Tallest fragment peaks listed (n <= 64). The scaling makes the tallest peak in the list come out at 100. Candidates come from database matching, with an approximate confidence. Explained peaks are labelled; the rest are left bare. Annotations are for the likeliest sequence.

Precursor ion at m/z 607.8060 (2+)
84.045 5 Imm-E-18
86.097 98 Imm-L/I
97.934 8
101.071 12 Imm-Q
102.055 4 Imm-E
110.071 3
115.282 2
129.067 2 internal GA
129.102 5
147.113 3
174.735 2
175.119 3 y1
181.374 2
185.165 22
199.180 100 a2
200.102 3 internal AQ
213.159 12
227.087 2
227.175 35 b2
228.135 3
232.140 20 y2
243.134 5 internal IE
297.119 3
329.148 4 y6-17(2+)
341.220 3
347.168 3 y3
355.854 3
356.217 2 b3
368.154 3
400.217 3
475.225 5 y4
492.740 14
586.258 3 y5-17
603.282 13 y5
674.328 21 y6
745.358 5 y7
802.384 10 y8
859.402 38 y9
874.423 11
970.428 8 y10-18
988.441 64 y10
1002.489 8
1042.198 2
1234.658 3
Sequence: IIEGGAAQQDGR (90%)
Modified residues: none
Molecular formula: C49H83N17O19
Calculated monoisotopic mass: 1213.6051 Da
Error: -6.3 ppm
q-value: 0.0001
Protein: PDZ domain-containing protein (NEMVEDRAFT_v1g34458, A7RR65)
Precursor neutral mass: 1213.597 Da

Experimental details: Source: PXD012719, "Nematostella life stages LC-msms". Species of origin: Nematostella vectensis. Digestion was done with trypsin. Mass spectrometer Q Exactive, fragmentation HCD.